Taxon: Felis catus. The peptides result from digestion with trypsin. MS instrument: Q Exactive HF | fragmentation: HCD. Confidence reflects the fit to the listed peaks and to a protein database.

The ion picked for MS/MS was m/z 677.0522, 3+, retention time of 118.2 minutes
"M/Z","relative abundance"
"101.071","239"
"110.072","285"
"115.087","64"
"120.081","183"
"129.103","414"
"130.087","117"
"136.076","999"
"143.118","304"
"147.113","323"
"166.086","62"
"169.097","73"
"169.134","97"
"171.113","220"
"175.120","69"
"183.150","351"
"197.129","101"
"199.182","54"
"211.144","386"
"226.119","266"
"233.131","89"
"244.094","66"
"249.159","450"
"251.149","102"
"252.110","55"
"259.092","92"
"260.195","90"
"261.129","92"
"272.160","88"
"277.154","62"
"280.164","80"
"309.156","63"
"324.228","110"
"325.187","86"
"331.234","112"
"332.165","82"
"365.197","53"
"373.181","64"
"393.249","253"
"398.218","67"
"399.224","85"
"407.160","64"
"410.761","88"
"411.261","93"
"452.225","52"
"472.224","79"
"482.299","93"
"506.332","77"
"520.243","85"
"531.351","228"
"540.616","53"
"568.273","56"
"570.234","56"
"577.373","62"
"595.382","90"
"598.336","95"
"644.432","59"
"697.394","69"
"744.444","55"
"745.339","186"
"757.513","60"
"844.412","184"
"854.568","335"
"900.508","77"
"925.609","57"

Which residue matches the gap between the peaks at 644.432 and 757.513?
Observed 113.081, residue mass 113.084, matched to leucine or isoleucine (L/I).

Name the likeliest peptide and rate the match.
IYQDPQVM[Oxidation]LAPLISIALK (almost certain)

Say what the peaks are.
101.071 immonium Q; 129.103 y1-H2O; 130.087 y1-NH3; 136.076 immonium Y; 147.113 y1; 249.159 a2; 260.195 y2; 272.160 SIA internal; 277.154 b2; 324.228 PLI internal; 325.187 PQV internal; 331.234 y3; 332.165 M[Oxidation]LA internal; 411.261 PLIS internal; 472.224 PQVM[Oxidation] internal; 520.243 b4; 531.351 y5; 595.382 PLISIA internal; 644.432 y6; 745.339 b6; 757.513 y7; 844.412 b7; 854.568 y8; 925.609 y9

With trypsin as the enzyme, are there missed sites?
Missed cleavages: none.

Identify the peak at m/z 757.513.
m/z 757.513 is labelled y7, which refers to the last 7 residues (LISIALK), charge 1+.

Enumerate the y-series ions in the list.
y1, y2, y3, y5, y6, y7, y8 and y9.

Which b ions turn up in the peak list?
b2, b4, b6 and b7.